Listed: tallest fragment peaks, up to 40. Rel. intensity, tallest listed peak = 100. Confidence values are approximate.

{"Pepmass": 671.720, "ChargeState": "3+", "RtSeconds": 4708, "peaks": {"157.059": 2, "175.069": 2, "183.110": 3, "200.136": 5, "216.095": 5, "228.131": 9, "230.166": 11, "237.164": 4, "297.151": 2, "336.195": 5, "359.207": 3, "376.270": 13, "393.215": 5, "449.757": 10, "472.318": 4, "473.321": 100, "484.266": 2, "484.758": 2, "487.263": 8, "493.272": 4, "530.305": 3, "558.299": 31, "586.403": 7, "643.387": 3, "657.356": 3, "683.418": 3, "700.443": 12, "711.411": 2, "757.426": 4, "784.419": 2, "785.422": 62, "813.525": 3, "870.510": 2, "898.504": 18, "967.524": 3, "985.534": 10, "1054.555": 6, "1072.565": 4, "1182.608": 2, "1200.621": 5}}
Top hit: (tmt)-EQALNLSSQLNIPK(tmt) - 99%
PTMs: a TMT 6/10/11-plex tag on the N-terminus and a TMT 6/10/11-plex tag on K14 | Formula: C83[13C]8H155N21[15N]2O27 | Explained intensity: 88% | Cleavages seen: 12 of 13 | From protein: Protein PTHB1 (Bbs9, Q811G0) | Protein positions: 789-802 | Precursor neutral mass: 2012.138 Da
Peak assignments: 157.059: int SS-H2O, 175.069: int SS, 200.136: int LN-CO, 216.095: int SQ, 228.131: int LN, 230.166: whole tag, 237.164: y2++, 359.207: b1, 376.270: y1, 473.321: y2, 487.263: b2, 530.305: a3, 558.299: b3, 586.403: y3, 683.418: y4-NH3, 700.443: y4, 757.426: a5, 785.422: b5, 813.525: y5, 870.510: a6, 898.504: b6, 967.524: b7-H2O, 985.534: b7, 1054.555: b8-H2O, 1072.565: b8, 1182.608: b9-H2O, 1200.621: b9

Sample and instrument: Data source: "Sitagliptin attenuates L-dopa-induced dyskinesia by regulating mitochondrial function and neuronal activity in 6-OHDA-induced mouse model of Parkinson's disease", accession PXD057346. The sample comes from Mus musculus. Conditions of this sample: run type: fraction series; material: striatum; mixed conditions: vehicle + L-dopa and sitagliptin + L-dopa; fraction: fraction 11. The sample was digested using trypsin. Fragmentation was carried out by HCD, with Orbitrap Exploris 240 as the instrument.